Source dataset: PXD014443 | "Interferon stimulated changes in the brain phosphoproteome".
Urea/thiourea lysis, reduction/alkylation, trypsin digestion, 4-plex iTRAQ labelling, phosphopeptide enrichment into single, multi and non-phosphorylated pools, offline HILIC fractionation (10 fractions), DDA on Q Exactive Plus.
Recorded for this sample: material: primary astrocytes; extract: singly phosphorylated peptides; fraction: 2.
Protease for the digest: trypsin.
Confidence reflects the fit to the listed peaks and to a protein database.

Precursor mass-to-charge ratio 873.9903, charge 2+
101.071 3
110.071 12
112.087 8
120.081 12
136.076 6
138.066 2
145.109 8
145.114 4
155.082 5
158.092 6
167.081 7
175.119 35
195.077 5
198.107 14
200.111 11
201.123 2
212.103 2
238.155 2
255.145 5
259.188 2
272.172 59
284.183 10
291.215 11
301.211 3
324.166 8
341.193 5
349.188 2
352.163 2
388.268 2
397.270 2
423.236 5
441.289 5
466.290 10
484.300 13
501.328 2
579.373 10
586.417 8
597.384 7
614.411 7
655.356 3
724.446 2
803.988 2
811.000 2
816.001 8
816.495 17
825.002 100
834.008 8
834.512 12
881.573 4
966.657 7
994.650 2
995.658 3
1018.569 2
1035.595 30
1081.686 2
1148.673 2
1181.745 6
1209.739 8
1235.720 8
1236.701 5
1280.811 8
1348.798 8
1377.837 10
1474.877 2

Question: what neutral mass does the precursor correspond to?
Take the m/z, subtract 1.00728, multiply what remains by 2, and you get 1745.966 Da.

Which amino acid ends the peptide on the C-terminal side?
R = arginine.

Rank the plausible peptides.
(itraq4)-RLSLPGLLSQVS(ph)PR, probability 99%

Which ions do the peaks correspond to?
y1: 175.12
y2: 272.17
b1: 301.21
b3: 501.33
b4: 614.41
b7: 881.57
b7(2+): 441.29
b8: 994.65
b9: 1081.69
b10: 1209.74
y1-17: 158.09
y2-17: 255.15
y3-98: 341.19
y6-98: 655.36
y10-98: 1035.60
y11-98: 1148.67
y12-98: 1235.72
y13-98: 1348.80
b2-17: 397.27
b3-17: 484.30
b4-17: 597.38
b12-98: 1377.84
b13-98: 1474.88
a4: 586.42
a8: 966.66
a10: 1181.75
precursor-98(2+): 825.00
int. PG: 155.08
int. LS: 201.12
immonium Q: 101.07
immonium R-17: 112.09
whole tag: 145.11
b8 13C: 995.66

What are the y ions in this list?
y1 and y2.

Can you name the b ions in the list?
b1, b3, b4, b7, b8, b9 and b10.